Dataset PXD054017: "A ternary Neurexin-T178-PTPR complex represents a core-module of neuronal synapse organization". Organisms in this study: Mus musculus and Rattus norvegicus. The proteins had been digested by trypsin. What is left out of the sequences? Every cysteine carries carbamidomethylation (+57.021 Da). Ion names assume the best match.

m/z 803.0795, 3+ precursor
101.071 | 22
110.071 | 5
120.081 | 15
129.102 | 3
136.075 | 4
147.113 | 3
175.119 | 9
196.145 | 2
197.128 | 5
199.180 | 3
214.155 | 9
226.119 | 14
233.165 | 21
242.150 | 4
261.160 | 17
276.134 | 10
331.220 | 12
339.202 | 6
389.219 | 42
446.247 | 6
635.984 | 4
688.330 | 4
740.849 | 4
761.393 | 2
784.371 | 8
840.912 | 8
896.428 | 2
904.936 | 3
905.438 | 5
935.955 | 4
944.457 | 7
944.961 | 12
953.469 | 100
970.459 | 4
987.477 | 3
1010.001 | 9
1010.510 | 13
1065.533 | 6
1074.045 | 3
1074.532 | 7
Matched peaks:
175.12: y(1)
331.22: y(2)
446.25: y(3)
761.39: y(6)
987.48: y(8)
740.85: y(13) 2+
784.37: y(14) 2+
840.91: y(15) 2+
904.94: y(16) 2+
953.47: y(17) 2+
1010.00: y(18) 2+
1074.05: y(19) 2+
261.16: b(2)
389.22: b(3)
970.46: y(8)-NH3
896.43: y(16)-NH3 2+
944.46: y(17)-H2O 2+
944.96: y(17)-NH3 2+
1065.53: y(19)-NH3 2+
233.17: a(2)
214.16: int(QI-CO)
226.12: int(PQ)
242.15: int(QI)
276.13: int(FQ)
339.20: int(QIP)
101.07: imm Q
120.08: imm F
136.08: imm Y
905.44: y(16) 2+ iso1
1010.51: y(18) 2+ iso1
Top hit: LFQIPQISYASTAPELSDDRR
Confidence in the match: 99%
Next best: none close
Mods: none
Theoretical neutral mass: 2406.2179 Da
Error: -0.5 ppm